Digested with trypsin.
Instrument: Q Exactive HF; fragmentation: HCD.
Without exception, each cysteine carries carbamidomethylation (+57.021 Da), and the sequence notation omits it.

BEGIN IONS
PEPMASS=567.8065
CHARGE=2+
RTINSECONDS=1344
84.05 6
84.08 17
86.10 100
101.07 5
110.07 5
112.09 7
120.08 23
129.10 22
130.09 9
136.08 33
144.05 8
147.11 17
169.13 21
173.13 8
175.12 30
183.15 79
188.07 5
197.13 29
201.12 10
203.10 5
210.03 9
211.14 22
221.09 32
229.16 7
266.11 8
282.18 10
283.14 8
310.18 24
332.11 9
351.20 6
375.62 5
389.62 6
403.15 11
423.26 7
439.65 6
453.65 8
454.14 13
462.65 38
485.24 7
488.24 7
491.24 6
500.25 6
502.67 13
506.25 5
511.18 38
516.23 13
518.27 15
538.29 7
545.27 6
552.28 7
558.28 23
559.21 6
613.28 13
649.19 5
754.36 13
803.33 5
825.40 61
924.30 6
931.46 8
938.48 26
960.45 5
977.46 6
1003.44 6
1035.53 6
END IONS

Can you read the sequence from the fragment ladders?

The precursor appears at m/z 567.8065 with charge 2+; its neutral mass is 1133.598 Da.

y series, read from the C-terminus, starting from water plus a proton (19.018):
y1 147.11: +128.09 = K
y2 310.18: +163.07 = Y
y3 423.26: +113.08 = L/I
y4 538.29: +115.03 = D
y6 754.36: +216.07 = a gap that could be D + T, or E + S
y7 825.40: +71.04 = A
y8 938.48: +113.08 = L/I
y9 1035.53: +97.05 = P
Beyond the last y ion, up to the whole peptide (MH+): 99.08 = V

So far the sequence reads VPLA[gap 216.07]DLYK, with masses in place of the unread parts. L is written for L/I.

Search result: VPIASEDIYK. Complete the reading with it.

- SE: calculated 216.075, observed 216.07
The peptide's calculated mass is 1133.597 Da.

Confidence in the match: almost certain, 99%
Assigned peaks:
mz,ion
147.11,y1 +K
310.18,y2 +Y
423.26,y3 +I
538.29,y4 +D
754.36,y6 +SE
825.40,y7 +A
938.48,y8 +I
1035.53,y9 +P
518.27,y9^2
197.13,b2 +VP
129.10,y1-H2O
130.09,y1-NH3
169.13,a2
282.18,int PIA
332.11,int SED
403.15,int ASED
613.28,int PIASED
84.05,imm E-H2O
84.08,imm K-NH3
86.10,imm L/I
136.08,imm Y